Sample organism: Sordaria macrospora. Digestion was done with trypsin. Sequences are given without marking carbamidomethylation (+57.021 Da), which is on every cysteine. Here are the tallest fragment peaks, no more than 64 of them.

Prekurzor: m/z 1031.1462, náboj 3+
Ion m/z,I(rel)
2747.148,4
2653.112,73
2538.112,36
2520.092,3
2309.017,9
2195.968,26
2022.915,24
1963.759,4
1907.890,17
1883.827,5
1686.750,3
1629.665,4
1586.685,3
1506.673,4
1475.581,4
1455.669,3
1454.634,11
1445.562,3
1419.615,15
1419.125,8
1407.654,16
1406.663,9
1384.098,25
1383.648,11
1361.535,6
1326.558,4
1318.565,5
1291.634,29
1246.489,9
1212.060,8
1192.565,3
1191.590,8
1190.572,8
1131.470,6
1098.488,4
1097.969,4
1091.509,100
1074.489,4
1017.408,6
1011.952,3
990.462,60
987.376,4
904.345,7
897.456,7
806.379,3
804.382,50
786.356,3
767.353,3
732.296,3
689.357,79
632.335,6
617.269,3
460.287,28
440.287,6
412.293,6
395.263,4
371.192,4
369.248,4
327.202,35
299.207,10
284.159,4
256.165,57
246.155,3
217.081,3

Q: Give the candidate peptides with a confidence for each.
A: ALAALDDNLGDDRDMVDTVTWDGGDTLAR (almost certain, 99%)

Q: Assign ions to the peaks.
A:
217.081 internal DT
246.155 y2+
256.165 b3+
299.207 a4+
327.202 b4+
369.248 internal LAAL
371.192 internal AALD
412.293 a5+
440.287 b5+
460.287 y4+
632.335 y6+
689.357 y7+
767.353 b8-NH3+
804.382 y8+
990.462 y9+
1011.952 y18++
1074.489 y10-NH3+
1091.509 y10+
1190.572 y11+
1291.634 y12+
1406.663 y13+
1455.669 b14+
1883.827 b18-H2O+
1907.890 y17+
2022.915 y18+
2520.092 y23-NH3+